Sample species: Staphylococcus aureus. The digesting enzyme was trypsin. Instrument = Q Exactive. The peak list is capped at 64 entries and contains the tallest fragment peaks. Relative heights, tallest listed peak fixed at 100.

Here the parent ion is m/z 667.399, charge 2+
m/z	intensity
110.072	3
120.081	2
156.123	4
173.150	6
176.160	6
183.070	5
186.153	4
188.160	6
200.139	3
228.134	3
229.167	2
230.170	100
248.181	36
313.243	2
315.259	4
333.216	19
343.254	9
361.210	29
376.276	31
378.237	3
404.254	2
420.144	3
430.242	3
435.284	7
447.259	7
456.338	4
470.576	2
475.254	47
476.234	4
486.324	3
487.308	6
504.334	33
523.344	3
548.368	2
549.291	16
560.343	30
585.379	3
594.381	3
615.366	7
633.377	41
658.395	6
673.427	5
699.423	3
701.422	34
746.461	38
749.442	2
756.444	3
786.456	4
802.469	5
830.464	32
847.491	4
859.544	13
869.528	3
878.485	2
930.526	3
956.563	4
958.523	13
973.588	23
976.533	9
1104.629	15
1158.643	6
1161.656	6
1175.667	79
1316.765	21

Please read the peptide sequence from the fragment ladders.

The neutral mass calculated from the precursor m/z 667.399 and charge 2+ is 1332.783 Da.

y fragments, read from the C-terminus, starting with one water and one proton (19.018):
y1 376.276: +357.258 = K(+229.16)
y2 504.334: +128.058 = Q
y3 633.377: +129.043 = E
y4 746.461: +113.084 = L/I
y5 859.544: +113.083 = L/I
y6 973.588: +114.044 = N
Taking the last y ion from MH+ leaves 360.20 = M with the terminal +229.16

b ions: N-terminus first, starting mass one proton (1.007):
b1 361.210: +360.203 = M with the terminal +229.16
b2 475.254: +114.044 = N
b4 701.422: +226.168 = perhaps L/I + L/I
b5 830.464: +129.042 = E
b6 958.523: +128.059 = Q
From: last b ion; to: whole peptide (MH+ - H2O); difference: 357.26 = K(+229.16)

Match = [TMT6plex]-MNIIEQK[TMT6plex], mass (calc.) = 1332.784 Da. The steps do not tell L from I, so the letters chosen there are not shown by the ladders.

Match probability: 99%
Peaks accounted for: 200.139 (NI-CO internal), 228.134 (NI internal), 230.170 (whole tag), 333.216 (a1+), 361.210 (b1+), 376.276 (y1+), 447.259 (a2+), 475.254 (b2+), 486.324 (y2-H2O+), 487.308 (y2-NH3+), 504.334 (y2+), 560.343 (a3+), 615.366 (y3-H2O+), 633.377 (y3+), 658.395 (p-H2O++), 673.427 (a4+), 701.422 (b4+), 746.461 (y4+), 802.469 (a5+), 830.464 (b5+), 859.544 (y5+), 930.526 (a6+), 956.563 (y6-NH3+), 958.523 (b6+), 973.588 (y6+)